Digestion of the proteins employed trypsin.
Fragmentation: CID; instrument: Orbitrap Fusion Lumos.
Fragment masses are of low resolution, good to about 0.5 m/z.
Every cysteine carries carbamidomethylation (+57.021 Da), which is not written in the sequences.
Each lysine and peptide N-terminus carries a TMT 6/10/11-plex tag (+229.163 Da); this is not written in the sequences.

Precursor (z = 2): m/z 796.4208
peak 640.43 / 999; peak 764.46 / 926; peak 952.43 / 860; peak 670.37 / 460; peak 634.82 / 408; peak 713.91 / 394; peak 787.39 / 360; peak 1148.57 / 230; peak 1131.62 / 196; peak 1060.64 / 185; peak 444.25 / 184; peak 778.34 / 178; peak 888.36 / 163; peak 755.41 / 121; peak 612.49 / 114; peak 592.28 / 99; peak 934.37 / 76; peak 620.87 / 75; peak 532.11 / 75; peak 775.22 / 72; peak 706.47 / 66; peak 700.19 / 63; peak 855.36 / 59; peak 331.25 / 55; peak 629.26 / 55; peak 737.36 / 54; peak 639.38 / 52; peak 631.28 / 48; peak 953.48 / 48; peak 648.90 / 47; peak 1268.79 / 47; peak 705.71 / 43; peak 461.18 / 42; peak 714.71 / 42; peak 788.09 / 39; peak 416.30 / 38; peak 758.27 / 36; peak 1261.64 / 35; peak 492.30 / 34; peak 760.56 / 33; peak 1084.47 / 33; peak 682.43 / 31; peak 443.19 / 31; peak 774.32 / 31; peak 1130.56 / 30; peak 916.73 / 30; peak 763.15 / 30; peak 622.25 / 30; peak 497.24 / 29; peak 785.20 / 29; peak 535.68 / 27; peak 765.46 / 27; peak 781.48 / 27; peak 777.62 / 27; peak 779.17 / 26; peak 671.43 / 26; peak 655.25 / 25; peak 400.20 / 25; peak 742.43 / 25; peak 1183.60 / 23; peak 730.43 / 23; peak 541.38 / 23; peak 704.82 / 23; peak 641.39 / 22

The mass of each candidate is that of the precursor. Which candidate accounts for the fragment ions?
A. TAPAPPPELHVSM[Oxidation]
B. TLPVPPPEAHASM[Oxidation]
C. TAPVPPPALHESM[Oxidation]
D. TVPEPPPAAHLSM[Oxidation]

Which one? B, TLPVPPPEAHASM[Oxidation]. Ion matches (b and y): 7 for A, 19 for B, 7 for C and 6 for D.

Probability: 99%
Peaks accounted for: b4 (640.43); y9 (952.43); b11++ (670.37); b10++ (634.82); b12++ (713.91); parent-H2O++ (787.39); y11 (1148.57); b9 (1131.62); b8 (1060.64); b2 (444.25); a4 (612.49); y9-H2O (934.37); y5 (532.11); y8 (855.36); b1 (331.25); y12++ (631.28); y9 M+1 (953.48); b10 (1268.79); y4 (461.18); a2 (416.30); y7 (758.27); y12 (1261.64); y4-H2O (443.19); y11-H2O (1130.56); b3 (541.38); b4 M+1 (641.39)